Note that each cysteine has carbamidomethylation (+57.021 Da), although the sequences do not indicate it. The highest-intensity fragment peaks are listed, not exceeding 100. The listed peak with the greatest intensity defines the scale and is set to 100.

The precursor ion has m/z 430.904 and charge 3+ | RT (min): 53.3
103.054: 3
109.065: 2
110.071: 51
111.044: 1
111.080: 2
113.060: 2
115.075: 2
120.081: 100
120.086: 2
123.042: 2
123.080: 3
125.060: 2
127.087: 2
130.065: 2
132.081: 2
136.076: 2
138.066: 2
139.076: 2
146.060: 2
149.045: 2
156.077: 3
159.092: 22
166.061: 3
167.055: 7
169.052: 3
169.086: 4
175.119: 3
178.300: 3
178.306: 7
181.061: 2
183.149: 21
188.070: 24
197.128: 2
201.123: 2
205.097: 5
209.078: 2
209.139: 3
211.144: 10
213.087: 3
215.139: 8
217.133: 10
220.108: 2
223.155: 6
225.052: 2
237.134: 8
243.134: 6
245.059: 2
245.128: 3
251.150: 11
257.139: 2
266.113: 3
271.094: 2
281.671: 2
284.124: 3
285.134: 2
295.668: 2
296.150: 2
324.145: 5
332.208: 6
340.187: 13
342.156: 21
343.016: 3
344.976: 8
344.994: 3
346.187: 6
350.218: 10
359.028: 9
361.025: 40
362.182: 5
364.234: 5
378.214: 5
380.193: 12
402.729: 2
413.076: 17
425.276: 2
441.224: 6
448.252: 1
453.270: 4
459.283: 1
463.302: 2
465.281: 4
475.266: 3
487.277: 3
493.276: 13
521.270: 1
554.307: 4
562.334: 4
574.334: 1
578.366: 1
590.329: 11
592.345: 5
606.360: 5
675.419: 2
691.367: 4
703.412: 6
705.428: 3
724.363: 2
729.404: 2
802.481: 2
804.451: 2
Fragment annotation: 205.097 (y1) | 342.156 (y2) | 441.224 (y3) | 554.307 (y4) | 691.367 (y5) | 346.187 (y5++) | 804.451 (y6) | 402.729 (y6++) | 245.128 (b2) | 324.145 (y2-H2O) | 217.133 (a2) | 340.187 (internal PLE) | 350.218 (internal HIV) | 362.182 (internal EIH-H2O) | 364.234 (internal IHI) | 380.193 (internal EIH) | 453.270 (internal PLEI) | 463.302 (internal IHIV) | 487.277 (internal HIVH) | 493.276 (internal LEIH) | 590.329 (internal PLEIH) | 703.412 (internal PLEIHI) | 110.071 (immonium H) | 120.081 (immonium F) | 159.092 (immonium W)
Candidate sequences:
1. FPLEIHIVHW: 95%
Modifications: none
Chemical formula: C65H91N15O13
Calculated monoisotopic mass: 1289.6921 Da
Explained intensity: 50%
Cleavages seen: 7 of 9
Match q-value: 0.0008
Protein's organism: Scylla paramamosain
Residues whose order the peaks leave open: F1-P2, L3-E4

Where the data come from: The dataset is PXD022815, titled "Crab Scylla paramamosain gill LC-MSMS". Taxonomy: Scylla paramamosain. Proteolysis: trypsin. The instrument was Orbitrap Fusion Lumos, and the fragmentation method was HCD.